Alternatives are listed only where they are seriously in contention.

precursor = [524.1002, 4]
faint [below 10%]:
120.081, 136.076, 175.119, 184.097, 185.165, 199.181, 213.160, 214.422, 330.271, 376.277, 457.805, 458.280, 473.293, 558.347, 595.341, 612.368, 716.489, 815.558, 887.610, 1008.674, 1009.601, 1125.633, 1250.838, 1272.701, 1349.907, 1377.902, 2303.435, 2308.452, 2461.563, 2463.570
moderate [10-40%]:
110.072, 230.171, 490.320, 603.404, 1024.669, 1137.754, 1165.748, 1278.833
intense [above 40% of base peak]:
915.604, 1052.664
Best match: (tmt)-TAGVK(tmt)HLIVLINK(tmt)
How sure: 99%
Other candidates: none found
Modified residues: a TMT 6/10/11-plex tag on the N-terminus, a TMT 6/10/11-plex tag on K5 and a TMT 6/10/11-plex tag on K13 | Elemental formula: C89[13C]12H176N21[15N]3O22 | Calculated mass: 2092.3705 Da | Precursor mass error: +0.6 ppm | Matched intensity: 87% | Cleavages seen: 9 of 12 | Order taken from the database: T1-V4
Fragment assignments: 1052.664 b6; 915.604 b5; 1165.748 b7; 1024.669 a6; 110.072 H immonium; 490.320 y2; 230.171 whole tag; 1278.833 b8; 603.404 y3; 1137.754 a7; 376.277 y1; 716.489 y4; 1250.838 a8; 1377.902 b9; 887.610 a5; 815.558 y5; 473.293 y2-NH3; 213.160 internal-IV; 185.165 internal-IV-CO; 1349.907 a9; 558.347 b4

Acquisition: The material is from Homo sapiens. Protein cleavage by trypsin. Spectrometer: Q Exactive HF-X. Fragment peaks have been charge-reduced to 1+ wherever their charge could be determined.